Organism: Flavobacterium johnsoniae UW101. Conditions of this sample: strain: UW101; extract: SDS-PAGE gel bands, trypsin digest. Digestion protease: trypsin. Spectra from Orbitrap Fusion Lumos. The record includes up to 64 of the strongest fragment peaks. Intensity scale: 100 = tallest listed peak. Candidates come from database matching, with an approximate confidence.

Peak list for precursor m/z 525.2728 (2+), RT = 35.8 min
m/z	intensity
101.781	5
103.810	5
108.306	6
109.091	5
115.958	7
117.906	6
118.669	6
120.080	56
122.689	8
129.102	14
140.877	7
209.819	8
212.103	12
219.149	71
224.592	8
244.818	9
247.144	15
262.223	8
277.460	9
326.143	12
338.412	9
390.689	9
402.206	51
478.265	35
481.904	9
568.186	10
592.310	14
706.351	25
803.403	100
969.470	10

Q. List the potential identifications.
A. VFPNNPFSK (prob. 99%)

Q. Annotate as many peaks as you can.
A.
803.403	y7
219.149	a2
120.080	immonium F
402.206	y7^2+
478.265	y4
706.351	y6
247.144	b2
129.102	y1-H2O
592.310	y5
212.103	internal PN
326.143	internal PNN

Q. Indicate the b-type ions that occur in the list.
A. b2.

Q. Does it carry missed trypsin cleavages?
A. No, none.

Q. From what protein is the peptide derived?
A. Peptidoglycan peptidase (Fjoh_3515, A5FE39), residues 27 to 35.

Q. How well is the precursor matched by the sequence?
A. The calculated m/z comes out at 525.2744, for an error of -3.0 ppm.